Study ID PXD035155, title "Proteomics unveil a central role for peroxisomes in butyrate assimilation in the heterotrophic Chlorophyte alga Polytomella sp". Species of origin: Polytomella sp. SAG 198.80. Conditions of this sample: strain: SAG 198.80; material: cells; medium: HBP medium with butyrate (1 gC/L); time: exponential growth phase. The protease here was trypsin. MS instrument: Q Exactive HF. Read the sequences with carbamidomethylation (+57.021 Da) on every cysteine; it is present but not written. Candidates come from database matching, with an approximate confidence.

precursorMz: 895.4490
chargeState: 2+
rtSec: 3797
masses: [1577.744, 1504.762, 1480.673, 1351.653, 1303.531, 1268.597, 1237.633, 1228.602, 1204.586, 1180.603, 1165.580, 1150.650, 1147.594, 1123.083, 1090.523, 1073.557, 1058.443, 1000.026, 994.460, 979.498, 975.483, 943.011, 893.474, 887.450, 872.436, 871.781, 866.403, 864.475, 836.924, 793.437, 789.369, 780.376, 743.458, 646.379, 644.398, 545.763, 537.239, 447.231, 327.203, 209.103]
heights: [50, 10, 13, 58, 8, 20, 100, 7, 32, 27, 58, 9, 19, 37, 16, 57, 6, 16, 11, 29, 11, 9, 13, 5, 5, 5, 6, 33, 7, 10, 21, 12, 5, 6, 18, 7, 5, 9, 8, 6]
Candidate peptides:
* IVPEGEWDAFMNILR: 0.99
Modified residues: none
Cleavages seen: 8 of 14
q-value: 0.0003
Source protein: SAM-dependent MTase RsmB/NOP-type domain-containing protein (PPAR00522_LOCUS3653, A0A7S0URP6)
Assigned peaks: 646.379: y5, 793.437: y6, 864.475: y7, 979.498: y8, 1165.580: y9, 1351.653: y11, 1480.673: y12, 1577.744: y13, 789.369: y13++, 1147.594: y9-H2O, 780.376: y13-H2O++